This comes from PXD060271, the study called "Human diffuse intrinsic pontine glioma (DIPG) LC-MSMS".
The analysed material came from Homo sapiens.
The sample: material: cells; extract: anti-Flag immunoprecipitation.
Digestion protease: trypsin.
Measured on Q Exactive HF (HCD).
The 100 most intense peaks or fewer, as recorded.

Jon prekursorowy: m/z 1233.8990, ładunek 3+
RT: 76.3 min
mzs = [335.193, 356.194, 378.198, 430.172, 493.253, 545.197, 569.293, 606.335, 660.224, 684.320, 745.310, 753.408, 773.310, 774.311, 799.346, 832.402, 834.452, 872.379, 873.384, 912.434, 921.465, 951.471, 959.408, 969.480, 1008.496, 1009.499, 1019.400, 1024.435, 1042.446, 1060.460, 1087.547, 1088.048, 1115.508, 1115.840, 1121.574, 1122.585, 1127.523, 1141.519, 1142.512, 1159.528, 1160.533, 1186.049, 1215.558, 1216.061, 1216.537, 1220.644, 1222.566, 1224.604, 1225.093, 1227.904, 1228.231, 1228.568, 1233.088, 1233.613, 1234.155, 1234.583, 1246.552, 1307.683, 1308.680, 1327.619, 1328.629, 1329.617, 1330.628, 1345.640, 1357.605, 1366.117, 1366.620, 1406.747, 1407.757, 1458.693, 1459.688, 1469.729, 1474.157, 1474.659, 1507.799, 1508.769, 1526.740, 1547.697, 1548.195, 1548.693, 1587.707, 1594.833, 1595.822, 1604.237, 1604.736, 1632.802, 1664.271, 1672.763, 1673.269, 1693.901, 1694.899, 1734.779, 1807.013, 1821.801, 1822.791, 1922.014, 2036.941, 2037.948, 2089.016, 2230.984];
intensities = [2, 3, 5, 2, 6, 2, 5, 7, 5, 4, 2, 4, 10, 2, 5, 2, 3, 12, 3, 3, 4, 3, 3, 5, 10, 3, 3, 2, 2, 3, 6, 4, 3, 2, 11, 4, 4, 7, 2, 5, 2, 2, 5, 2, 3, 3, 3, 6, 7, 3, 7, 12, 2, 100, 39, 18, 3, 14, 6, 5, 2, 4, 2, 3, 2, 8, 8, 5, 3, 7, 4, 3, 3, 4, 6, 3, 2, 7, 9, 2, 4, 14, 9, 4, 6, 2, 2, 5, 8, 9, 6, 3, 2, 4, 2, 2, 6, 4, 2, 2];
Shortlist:
1) NQIHLFSEPQFQGHSQSFEETTSQIDDSFSTK (99%)
Modified residues: none | Formula: C161H235N43O58 | Calculated mass: 3698.6761 Da | Mass error: -0.3 ppm | Matched intensity: 26% | Backbone bonds with an ion: 18 of 31 | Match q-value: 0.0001 | From protein: Beta/gamma crystallin domain-containing protein 1 (CRYBG1, Q9Y4K1) | Protein's organism: Homo sapiens | Measured neutral mass: 3698.675 Da | Order taken from the database: N1-I3, S7-E8, P9-Q12, S15-Q16, S23-Q24, S28-F29, S30-K32
Peak identities: [(335.193, "y3"), (356.194, "b3"), (493.253, "b4"), (569.293, "y5"), (606.335, "b5"), (684.320, "y6"), (753.408, "b6"), (799.346, "y7"), (832.402, "b14^2"), (912.434, "y8"), (951.471, "b8-H2O"), (969.480, "b8"), (1115.508, "y29^3"), (1115.840, "y29^3 isotope"), (1127.523, "y10"), (1186.049, "b20^2"), (1329.617, "y12"), (1330.628, "y12 isotope"), (1357.605, "y24-NH3^2"), (1366.117, "y24^2"), (1366.620, "y24^2 isotope"), (1469.729, "b12"), (1474.157, "y26^2"), (1474.659, "y26^2 isotope"), (1526.740, "b13"), (1547.697, "y27^2"), (1548.195, "y27^2 isotope"), (1548.693, "y27^2 2nd isotope"), (1587.707, "y14"), (1604.237, "y28^2"), (1604.736, "y28^2 isotope"), (1672.763, "y29^2"), (1673.269, "y29^2 isotope"), (1734.779, "y15"), (1821.801, "y16"), (1822.791, "y16 isotope"), (2230.984, "y20")]